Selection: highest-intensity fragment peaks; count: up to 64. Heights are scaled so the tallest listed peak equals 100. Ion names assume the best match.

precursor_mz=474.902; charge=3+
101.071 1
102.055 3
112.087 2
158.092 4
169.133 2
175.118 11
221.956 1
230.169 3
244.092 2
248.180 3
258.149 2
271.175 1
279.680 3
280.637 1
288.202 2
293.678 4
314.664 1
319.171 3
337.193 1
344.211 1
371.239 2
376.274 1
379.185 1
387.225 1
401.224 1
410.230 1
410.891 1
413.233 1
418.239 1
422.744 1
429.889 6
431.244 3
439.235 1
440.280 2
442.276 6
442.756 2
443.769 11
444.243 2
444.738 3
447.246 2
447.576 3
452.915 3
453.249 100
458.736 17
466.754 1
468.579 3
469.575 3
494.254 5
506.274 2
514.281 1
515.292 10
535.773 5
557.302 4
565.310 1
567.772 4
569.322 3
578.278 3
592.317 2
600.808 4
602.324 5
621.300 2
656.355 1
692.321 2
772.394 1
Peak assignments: 175.12 [y1], 319.17 [y3], 418.24 [y4], 515.29 [y5], 258.15 [y5^2], 602.32 [y6], 344.21 [b2], 431.24 [b3], 578.28 [b4], 692.32 [b5], 158.09 [y1-NH3], 413.23 [b3-H2O], 514.28 [b4-CH4SO], 102.06 [imm(E)], 112.09 [imm(R-NH3)], 230.17 [whole tag]
Leading candidate: [+229.1629]-GGSM[+15.9949]NESPVSGR (prob. 99%)
Formula: C53[13C]4H96N17[15N]O22S; Bonds covered: 9 of 11; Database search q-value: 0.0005; Observed mass: 1421.684 Da

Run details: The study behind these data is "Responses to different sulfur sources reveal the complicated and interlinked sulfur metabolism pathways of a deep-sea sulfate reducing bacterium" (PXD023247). Sample species: Oceanidesulfovibrio marinus. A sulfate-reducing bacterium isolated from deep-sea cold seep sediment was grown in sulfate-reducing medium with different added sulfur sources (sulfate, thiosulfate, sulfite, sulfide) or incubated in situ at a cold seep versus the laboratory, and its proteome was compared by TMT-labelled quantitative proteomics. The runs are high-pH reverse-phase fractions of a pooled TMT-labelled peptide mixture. Proteolysis: trypsin. Mass spectrometer: Q Exactive Plus. Fragmentation method: HCD.